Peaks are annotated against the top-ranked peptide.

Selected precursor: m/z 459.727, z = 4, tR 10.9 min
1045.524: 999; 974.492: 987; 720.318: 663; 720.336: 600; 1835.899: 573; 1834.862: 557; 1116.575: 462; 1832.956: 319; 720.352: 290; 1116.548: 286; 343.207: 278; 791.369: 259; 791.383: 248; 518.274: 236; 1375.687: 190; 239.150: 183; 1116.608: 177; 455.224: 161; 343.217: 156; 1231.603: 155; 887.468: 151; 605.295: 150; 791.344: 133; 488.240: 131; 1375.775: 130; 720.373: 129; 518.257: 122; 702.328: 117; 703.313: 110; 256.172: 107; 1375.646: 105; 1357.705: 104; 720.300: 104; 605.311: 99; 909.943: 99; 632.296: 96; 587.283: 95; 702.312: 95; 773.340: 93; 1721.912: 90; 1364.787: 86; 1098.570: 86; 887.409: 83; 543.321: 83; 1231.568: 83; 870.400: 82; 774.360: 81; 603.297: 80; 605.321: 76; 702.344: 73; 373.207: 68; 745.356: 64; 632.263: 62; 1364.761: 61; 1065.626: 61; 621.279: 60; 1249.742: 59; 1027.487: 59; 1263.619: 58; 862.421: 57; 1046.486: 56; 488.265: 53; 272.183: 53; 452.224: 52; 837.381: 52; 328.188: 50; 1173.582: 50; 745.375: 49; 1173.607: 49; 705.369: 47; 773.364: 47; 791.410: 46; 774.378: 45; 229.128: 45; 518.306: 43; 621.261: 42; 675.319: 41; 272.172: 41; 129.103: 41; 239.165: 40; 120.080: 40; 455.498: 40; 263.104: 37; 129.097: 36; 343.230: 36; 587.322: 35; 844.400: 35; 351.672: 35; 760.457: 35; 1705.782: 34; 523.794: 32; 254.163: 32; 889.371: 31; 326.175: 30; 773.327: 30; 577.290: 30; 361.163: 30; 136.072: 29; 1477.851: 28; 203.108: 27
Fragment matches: 120.080: b2-NH3++; 229.128: y2-NH3; 239.150: b2-NH3; 254.163: internal PR; 256.172: b2; 263.104: internal FD; 326.175: y3-NH3; 343.207: y3; 351.672: b6-H2O++; 455.224: precursor-H2O++++; 518.274: b4; 587.283: b5-H2O; 603.297: y5; 605.311: b5; 702.328: b6-H2O; 703.313: b6-NH3; 720.336: b6; 773.364: b7-H2O; 774.360: b7-NH3; 774.378: b7-H2O isotope; 791.369: b7; 844.400: b8-H2O; 862.421: b8; 870.400: y7-NH3; 887.468: y7; 974.492: y8; 1027.487: y9-H2O; 1045.524: y9; 1098.570: y10-H2O; 1116.548: y10; 1231.568: y11; 1835.899: precursor
First choice: VRFDSDAASQRMEPRA
Confidence in the match: near certain
Other contenders: nothing close
PTMs: none | Molecular formula: C75H122N26O26S | Share of listed intensity explained: 47% | Bonds covered: 9 of 15 | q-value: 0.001 | Neutral mass: 1834.879 Da | Order taken from the database: V1-R2, F3-D4, Q10-R11, M12-E13, P14-A16

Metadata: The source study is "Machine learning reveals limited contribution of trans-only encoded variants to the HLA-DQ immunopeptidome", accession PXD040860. Organism(s): Homo sapiens. Sample conditions: run type: fraction series; strain: IHW09031; material: HLA-homozygous B lymphoblastoid cells; medium: RPMI with 15% fetal bovine serum and sodium pyruvate; extract: HLA-DQ-bound peptides (SPVL3 antibody affinity eluate); fraction: RP-HPLC fraction 18. A protease was not used on the sample before the peptides were measured. Instrument for these spectra: TripleTOF 5600.